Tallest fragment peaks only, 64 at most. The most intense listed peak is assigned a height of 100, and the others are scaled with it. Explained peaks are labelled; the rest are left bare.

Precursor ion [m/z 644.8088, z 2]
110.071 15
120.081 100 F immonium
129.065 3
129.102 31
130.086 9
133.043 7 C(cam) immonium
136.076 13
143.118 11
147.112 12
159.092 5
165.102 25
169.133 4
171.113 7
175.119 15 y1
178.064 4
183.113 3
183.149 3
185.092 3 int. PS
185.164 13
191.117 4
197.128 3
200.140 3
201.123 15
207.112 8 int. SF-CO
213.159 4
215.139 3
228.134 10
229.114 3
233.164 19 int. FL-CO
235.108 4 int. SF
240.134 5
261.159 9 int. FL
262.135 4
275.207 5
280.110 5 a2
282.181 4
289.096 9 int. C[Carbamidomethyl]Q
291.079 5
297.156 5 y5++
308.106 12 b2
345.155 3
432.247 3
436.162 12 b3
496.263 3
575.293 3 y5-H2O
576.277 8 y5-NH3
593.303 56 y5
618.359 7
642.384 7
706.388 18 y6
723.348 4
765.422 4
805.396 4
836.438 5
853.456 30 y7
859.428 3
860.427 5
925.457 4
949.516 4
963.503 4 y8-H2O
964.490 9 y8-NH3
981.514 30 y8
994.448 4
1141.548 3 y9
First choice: FC[Carbamidomethyl]QFLPSFSR
Estimated probability: 0.99
Also possible: none found
Formula: C60H85N15O15S | Calculated mass: 1287.6070 Da | Precursor error: -3.1 ppm | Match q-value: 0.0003 | Protein: Histone acetyltransferase type B catalytic subunit (Hat1, Q8BY71) | Organism: Mus musculus | Residues whose order the peaks leave open: P6-S9

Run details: This sample is of Mus musculus origin. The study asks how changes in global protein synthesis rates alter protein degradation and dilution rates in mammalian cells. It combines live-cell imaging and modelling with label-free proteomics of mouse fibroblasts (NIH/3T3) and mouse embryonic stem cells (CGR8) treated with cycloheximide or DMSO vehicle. Digestion protease: trypsin. Measured on Orbitrap Exploris 480 (HCD).